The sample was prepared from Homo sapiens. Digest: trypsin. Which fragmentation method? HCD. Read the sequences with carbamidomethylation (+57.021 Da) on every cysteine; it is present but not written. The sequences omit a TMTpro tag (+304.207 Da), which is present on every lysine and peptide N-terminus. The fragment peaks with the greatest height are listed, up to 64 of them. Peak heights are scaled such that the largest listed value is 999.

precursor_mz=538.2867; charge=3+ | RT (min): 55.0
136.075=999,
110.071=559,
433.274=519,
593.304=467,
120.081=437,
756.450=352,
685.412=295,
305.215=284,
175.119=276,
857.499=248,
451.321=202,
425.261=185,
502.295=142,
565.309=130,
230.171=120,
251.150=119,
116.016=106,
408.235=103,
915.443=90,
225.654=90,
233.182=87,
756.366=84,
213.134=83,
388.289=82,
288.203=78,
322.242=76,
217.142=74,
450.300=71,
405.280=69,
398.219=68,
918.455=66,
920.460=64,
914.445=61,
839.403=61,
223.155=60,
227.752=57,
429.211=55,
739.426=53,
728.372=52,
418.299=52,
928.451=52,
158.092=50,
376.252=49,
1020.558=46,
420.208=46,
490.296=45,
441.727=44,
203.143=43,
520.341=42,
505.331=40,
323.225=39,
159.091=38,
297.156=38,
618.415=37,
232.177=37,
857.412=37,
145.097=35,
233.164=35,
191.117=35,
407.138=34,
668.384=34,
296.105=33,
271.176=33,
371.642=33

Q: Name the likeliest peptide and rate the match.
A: {"QCYTAFLHLR": 0.90}

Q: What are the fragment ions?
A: imm H 110.07 | imm F 120.08 | imm Y 136.08 | y1-17 158.09 | y1 175.12 | y3(2+) 213.13 | internal-LH-28 223.16 | internal-LH 251.15 | y2-17 271.18 | y2 288.20 | tag ion 305.22 | internal-FLH 398.22 | a1 405.28 | y3-17 408.24 | y3 425.26 | b1 433.27 | a2 565.31 | b2 593.30 | y5-17 668.38 | y5 685.41 | a3 728.37 | y6-17 739.43 | b3 756.37 | y6 756.45 | b4-18 839.40 | b4 857.41 | y7 857.50 | b5 928.45 | y8 1020.56

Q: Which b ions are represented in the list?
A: b1, b2, b3, b4 and b5.

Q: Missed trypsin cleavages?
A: Count: 0.

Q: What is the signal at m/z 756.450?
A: The peak at m/z 756.450 belongs to y6, i.e. the last 6 residues (AFLHLR), charge 1+.

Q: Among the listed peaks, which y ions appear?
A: y1, y2, y3, y5, y6, y7 and y8.